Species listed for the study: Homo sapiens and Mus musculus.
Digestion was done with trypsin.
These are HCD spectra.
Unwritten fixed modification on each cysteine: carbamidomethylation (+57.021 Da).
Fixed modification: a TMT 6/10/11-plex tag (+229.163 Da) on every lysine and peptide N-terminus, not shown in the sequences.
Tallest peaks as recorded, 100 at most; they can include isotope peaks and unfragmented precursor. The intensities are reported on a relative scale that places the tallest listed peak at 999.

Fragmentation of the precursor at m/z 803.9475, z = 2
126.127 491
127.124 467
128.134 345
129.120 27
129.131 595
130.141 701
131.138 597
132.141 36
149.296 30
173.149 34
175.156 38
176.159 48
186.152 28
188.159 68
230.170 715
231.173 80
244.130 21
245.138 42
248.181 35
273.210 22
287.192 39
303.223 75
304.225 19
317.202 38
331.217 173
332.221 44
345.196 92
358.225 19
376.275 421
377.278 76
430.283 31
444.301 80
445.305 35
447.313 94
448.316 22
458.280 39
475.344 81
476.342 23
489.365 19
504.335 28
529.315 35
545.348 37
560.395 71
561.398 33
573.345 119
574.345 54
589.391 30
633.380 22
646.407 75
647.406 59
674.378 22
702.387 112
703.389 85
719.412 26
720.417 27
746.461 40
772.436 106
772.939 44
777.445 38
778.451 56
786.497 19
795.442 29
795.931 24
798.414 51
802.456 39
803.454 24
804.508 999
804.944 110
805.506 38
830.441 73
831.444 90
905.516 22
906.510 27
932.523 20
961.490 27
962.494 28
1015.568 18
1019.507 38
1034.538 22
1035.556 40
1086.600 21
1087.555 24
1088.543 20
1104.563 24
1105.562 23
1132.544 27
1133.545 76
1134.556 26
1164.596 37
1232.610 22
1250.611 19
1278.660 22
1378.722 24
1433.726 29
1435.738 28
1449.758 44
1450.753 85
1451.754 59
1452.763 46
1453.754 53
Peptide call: TLEEQMGNVK
Assignment confidence: 99%
Competing matches: none
Theoretical neutral mass: 1605.8802 Da
Error: +0.2 ppm
Bonds covered: 9 of 9
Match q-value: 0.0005
Measured neutral mass: 1605.880 Da
Peak identities:
mz,ion
376.275,y1 +K
475.344,y2 +V
589.391,y3 +N
646.407,y4 +G
777.445,y5 +M
905.516,y6 +Q
1034.538,y7 +E
331.217,b1 +T
444.301,b2 +L
573.345,b3 +E
702.387,b4 +E
830.441,b5 +Q
961.490,b6 +M
1132.544,b8 +GN
303.223,a1
545.348,a3
795.442,precursor-NH3^2
230.170,tag ion
126.127,reporter
127.124,reporter
128.134,reporter
129.131,reporter
130.141,reporter
131.138,reporter
132.141,reporter 13C
231.173,tag ion 13C
304.225,a1 13C
332.221,b1 13C
377.278,y1 13C
445.305,b2 13C
574.345,b3 13C
647.406,y4 13C
703.389,b4 13C
962.494,b6 13C